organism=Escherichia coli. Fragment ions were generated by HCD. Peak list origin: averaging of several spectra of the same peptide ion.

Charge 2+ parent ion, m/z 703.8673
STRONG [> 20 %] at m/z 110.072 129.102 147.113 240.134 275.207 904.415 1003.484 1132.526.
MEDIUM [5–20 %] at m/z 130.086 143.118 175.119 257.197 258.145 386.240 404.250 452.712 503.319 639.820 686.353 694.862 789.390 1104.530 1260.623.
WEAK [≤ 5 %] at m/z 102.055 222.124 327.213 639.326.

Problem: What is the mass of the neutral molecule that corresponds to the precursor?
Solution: 1405.720 Da, where the mass equals 2 times (m/z − 1.00728).

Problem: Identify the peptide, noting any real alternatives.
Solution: GIREFGEDVEKK, 0.99

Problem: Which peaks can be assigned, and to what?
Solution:
129.102,y1-H2O
1132.526,b10
904.415,b8
275.207,y2
147.113,y1
240.134,internal-EK-H2O
1003.484,b9
694.862,precursor-H2O++
1260.623,b11
130.086,y1-NH3
503.319,y4
1104.530,a10
789.390,b7
257.197,y2-H2O
404.250,y3
386.240,y3-H2O
258.145,internal-EK
452.712,b8++
143.118,a2
102.055,E immonium
327.213,b3